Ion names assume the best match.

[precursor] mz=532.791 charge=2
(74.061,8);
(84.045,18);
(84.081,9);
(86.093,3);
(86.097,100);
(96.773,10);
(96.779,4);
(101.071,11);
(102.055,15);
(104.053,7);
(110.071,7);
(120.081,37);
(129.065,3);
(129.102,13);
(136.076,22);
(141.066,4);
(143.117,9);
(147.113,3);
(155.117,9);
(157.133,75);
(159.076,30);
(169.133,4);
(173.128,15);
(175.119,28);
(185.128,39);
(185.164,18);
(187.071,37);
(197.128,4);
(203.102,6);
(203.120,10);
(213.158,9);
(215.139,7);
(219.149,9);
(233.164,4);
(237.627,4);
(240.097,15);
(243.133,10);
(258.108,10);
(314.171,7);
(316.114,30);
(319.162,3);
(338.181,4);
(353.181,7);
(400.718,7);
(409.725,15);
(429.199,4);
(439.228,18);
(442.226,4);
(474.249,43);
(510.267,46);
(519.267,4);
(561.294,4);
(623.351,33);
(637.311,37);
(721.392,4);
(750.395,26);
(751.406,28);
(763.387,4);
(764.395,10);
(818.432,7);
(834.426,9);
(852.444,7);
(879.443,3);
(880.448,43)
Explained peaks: 175.12 y1 +R, 338.18 y2 +Y, 439.23 y3 +T, 510.27 y4 +A, 623.35 y5 +L, 751.41 y6 +Q, 880.45 y7 +E, 185.13 b2 +AL, 314.17 b3 +E, 442.23 b4 +Q, 157.13 a2, 215.14 internal LE-CO, 240.10 internal EQ-H2O, 243.13 internal LE, 258.11 internal EQ, 74.06 imm(T), 84.05 imm(E-H2O), 86.10 imm(L/I), 101.07 imm(Q), 102.06 imm(E), 136.08 imm(Y)
Possible identities:
- ALEQLATYR: very high
Modifications: none; Monoisotopic mass: 1063.5662 Da; Backbone bonds with an ion: 7 of 8; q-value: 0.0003; Order taken from the database: A1-L2
Probably mixed in: DAELYPAMR/2 at m/z 533.26, with 187.07 b2, 316.11 b3, 429.20 b4, 474.25 y4, 637.31 y5, 750.40 y6

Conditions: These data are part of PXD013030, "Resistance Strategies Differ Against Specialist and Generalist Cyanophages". The sample: organism: Synechococcus; treatment: cyanophage infection. The digest was prepared with trypsin. Instrument and fragmentation method: Q Exactive, HCD.